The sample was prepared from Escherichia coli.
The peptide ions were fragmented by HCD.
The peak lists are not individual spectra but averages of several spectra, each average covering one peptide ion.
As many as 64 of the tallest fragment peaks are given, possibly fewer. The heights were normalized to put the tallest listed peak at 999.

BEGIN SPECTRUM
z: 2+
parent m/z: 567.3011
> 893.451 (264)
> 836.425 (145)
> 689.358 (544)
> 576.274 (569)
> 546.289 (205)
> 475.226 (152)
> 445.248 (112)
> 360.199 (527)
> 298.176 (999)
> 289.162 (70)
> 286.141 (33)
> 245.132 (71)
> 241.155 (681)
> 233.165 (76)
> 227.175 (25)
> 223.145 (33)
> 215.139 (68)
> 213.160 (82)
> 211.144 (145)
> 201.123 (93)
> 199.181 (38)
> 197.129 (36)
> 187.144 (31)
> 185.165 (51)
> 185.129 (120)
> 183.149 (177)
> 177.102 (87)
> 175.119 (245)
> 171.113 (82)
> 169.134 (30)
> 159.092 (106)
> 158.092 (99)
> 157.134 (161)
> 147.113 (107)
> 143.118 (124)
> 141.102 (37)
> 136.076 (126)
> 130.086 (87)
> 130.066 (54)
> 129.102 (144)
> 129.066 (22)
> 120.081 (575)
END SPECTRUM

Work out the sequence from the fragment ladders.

The precursor at m/z 567.3011, charge 2+, has a neutral mass of 1132.588 Da.

From a start of water plus a proton (19.018), the y ions read from the C-terminal end:
y1 175.119: +156.101 = R
y(n) 289.162: +114.043 = tentatively N, or G + G
y(n) 360.199: +71.037 = A
y(n) 475.226: +115.027 = D
y(n) 576.274: +101.048 = T
y(n) 689.358: +113.084 = L/I
y(n) 836.425: +147.067 = F
y(n) 893.451: +57.026 = G
How far from the last y ion to MH+? 240.14 = a gap of unknown composition

b fragments, read from the N-terminus, starting with one proton (1.007):
b(n) 241.155: +240.148 = a gap of unknown composition
b(n) 298.176: +57.021 = G
b(n) 445.248: +147.072 = F

That gives <gap 240.148>GFLTDA<gap 114.043>R; these steps do not settle the rest. I and L are not distinguished.

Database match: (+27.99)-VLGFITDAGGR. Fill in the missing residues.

240.148 = (+27.99)-VL (calculated 240.147)
114.043 = GG (calculated 114.043)
The peptide's calculated mass is 1132.588 Da.

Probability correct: 99%
Fragment assignments:
ion	m/z
immonium F	120.081
internal AG	129.066
internal LG-CO	143.118
y1-NH3	158.092
internal LG	171.113
y1	175.119
internal IT-CO	187.144
internal IT-H2O	197.129
a2	213.160
internal IT	215.139
b2-H2O	223.145
b2	241.155
y3	289.162
b3	298.176
y4	360.199
b4	445.248
y5	475.226
y6	576.274
y7	689.358
y8	836.425
y9	893.451